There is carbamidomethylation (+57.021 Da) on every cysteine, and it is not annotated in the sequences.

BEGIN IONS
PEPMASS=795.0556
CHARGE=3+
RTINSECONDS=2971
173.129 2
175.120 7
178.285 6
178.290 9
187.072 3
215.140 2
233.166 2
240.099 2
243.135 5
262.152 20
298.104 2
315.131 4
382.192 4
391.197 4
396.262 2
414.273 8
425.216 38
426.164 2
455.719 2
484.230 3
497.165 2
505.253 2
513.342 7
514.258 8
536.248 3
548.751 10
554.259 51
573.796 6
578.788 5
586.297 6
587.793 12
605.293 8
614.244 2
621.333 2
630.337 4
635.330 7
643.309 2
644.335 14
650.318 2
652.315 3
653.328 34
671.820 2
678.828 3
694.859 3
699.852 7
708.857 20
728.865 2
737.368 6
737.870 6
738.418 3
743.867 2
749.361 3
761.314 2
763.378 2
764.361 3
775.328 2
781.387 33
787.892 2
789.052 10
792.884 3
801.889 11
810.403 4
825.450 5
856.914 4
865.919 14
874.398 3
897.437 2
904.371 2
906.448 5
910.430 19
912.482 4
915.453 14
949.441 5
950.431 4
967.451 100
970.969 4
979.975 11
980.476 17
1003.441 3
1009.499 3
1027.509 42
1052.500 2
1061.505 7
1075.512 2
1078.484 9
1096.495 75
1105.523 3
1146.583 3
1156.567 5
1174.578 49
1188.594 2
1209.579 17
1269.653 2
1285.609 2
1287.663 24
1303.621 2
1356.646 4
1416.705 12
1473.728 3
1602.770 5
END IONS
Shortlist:
1. KATIVN[Ammonia-loss]AGSSDFLEGEQVEYSR (confidence 0.70)
Observed mass: 2382.145 Da
Peak labels:
y1+	175.120
y2+	262.152
y3+	425.216
y4+	554.259
y5+	653.328
y6+	781.387
y6++	391.197
y7+	910.430
y7++	455.719
y8+	967.451
y8++	484.230
y9+	1096.495
y9++	548.751
y10+	1209.579
y10++	605.293
y11+	1356.646
y11++	678.828
b4+	414.273
b5+	513.342
b8+	738.418
b9+	825.450
b10+	912.482
b11+	1027.509
b11++	514.258
b12+	1174.578
b12++	587.793
b13+	1287.663
b13++	644.335
b14+	1416.705
b14++	708.857
b15+	1473.728
b15++	737.368
b16+	1602.770
b16++	801.889
b17++	865.919
b18++	915.453
b19++	979.975
b20++	1061.505
y4-H2O+	536.248
y6-H2O+	763.378
y6-NH3+	764.361
y6-H2O++	382.192
y8-H2O+	949.441
y8-NH3+	950.431
y9-H2O+	1078.484
b4-H2O+	396.262
b11-H2O+	1009.499
b11-H2O++	505.253
b12-H2O+	1156.567
b12-H2O++	578.788
b13-H2O+	1269.653
b13-H2O++	635.330
b14-H2O++	699.852
b16-H2O++	792.884
b17-H2O++	856.914
b18-H2O++	906.448
b19-H2O++	970.969
b20-H2O++	1052.500
a12+	1146.583
precursor-H2O+++	789.052
int(EG)	187.072
int(TI)	215.140
int(LE)	243.135
int(GEQ)	315.131
b15++ M+1	737.870
b19++ M+1	980.476

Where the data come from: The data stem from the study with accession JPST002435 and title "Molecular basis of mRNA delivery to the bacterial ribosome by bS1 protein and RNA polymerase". organism=Escherichia coli. The study examines how the 30S ribosomal subunit is recruited to mRNAs by ribosomal protein bS1 and RNA polymerase, combining cryo-EM, single-molecule fluorescence and whole-cell cross-linking mass spectrometry. These runs are peptide size-exclusion fractions of one cross-linked E. coli sample enriched by RNA polymerase (RpoB) pull-down, each injected once or twice. Experimental condition: fraction: peptide SEC fraction 8. Digestion of the proteins employed trypsin. Instrument: Orbitrap Fusion Lumos, HCD.